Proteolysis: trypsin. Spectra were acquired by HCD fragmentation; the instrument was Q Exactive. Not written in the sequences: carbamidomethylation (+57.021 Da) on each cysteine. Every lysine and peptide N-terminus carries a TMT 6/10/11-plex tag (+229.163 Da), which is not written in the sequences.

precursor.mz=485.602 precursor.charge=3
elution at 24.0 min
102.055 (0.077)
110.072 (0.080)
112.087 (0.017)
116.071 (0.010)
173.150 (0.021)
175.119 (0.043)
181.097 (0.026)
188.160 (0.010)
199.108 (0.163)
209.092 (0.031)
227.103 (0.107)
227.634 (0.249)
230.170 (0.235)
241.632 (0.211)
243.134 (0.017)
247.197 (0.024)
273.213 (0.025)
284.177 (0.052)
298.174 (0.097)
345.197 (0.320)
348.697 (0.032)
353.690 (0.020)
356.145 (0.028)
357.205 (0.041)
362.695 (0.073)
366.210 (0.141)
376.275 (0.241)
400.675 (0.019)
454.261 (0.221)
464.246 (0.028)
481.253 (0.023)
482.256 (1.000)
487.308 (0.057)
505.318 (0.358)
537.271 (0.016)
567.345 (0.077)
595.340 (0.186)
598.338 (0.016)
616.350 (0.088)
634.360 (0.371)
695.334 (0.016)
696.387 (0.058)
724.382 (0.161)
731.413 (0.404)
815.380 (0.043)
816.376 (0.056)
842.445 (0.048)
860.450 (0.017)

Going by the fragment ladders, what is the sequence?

For precursor m/z 485.602 and charge 3+: neutral mass 1453.784 Da.

Series: y; read from: C-terminus; start: water plus a proton (19.018):
y1 376.275: +357.257 = K(+229.16)
y2 505.318: +129.043 = E
y3 634.360: +129.042 = E
y4 731.413: +97.053 = P
y5 860.450: +129.037 = E
The whole peptide (MH+) lies 594.34 above the last y ion, matching an unread stretch

b ions: N-terminus first, starting mass one proton (1.007):
b1 345.197: +344.190 = D with the terminal +229.16
b2 482.256: +137.059 = H
b3 595.340: +113.084 = L/I
b4 724.382: +129.042 = E

matched_peptide = DHLEPEEK; calculated_mass = 1453.782 Da. These steps cannot tell L from I.

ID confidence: very strong
Matched peaks:
b2 482.256
y4 731.413
y3 634.360
y2 505.318
b1 345.197
y1 376.275
tag ion 230.170
a2 454.261
b2²⁺ 241.632
b3 595.340
int(EP-CO) 199.108
b4 724.382
y4²⁺ 366.210
int(EP) 227.103
b3²⁺ 298.174
y3-H2O 616.350
H immonium 110.072
a3 567.345
E immonium 102.055
b4²⁺ 362.695
a4 696.387
y2-H2O 487.308
y5-H2O 842.445
y4-H2O²⁺ 357.205
int(EP-H2O) 209.092
int(EPE) 356.145
b2-H2O 464.246
b4-H2O²⁺ 353.690
y5 860.450
int(LE) 243.134